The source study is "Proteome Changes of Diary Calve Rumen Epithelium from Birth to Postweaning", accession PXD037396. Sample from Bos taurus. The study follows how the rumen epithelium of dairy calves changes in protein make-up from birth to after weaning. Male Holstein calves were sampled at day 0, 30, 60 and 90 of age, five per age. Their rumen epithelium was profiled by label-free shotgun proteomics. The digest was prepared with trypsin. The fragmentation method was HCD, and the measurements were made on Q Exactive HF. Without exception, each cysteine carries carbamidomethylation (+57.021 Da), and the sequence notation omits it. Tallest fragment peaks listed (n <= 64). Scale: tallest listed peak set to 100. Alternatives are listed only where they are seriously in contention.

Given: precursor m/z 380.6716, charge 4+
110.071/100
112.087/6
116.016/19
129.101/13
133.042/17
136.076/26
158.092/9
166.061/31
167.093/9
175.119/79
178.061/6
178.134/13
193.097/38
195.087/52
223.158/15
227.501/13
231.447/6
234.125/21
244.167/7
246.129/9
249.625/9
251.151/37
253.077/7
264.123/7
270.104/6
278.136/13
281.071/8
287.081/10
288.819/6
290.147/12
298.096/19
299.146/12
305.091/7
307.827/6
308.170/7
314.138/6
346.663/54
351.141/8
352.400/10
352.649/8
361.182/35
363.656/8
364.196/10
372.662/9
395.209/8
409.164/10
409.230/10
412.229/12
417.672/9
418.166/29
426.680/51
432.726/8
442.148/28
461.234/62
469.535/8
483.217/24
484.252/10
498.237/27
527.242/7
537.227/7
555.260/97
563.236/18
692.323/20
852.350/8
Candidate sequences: {"LHGSCLCHGHADR": "firm, 99%"}
Precursor error: +0.3 ppm
Cleavages seen: 11 of 12
Source protein: Laminin subunit beta 3 (LAMB3, F1MMK1)
Residues: 246-258
Protein's organism: Bos taurus
Residues the ladder does not order: C5-L6
Assignments: 175.119: y1, 290.147: y2, 361.182: y3, 498.237: y4, 249.625: y4^2, 555.260: y5, 278.136: y5^2, 692.323: y6, 346.663: y6^2, 231.447: y6^3, 852.350: y7, 426.680: y7^2, 563.236: y9^2, 469.535: y12^3, 352.400: y12^4, 251.151: b2, 308.170: b3, 395.209: b4, 483.217: b8^2, 158.092: y1-NH3, 417.672: y7-H2O^2, 418.166: y7-NH3^2, 537.227: b5-H2O, 223.158: a2, 167.093: int HG-CO, 195.087: int HG, 270.104: int CH-CO, 287.081: int GSC-H2O, 298.096: int CH, 305.091: int GSC, 442.148: int HGSC, 110.071: immonium H, 112.087: immonium R-NH3, 133.042: immonium C(cam), 352.649: y12^4 iso1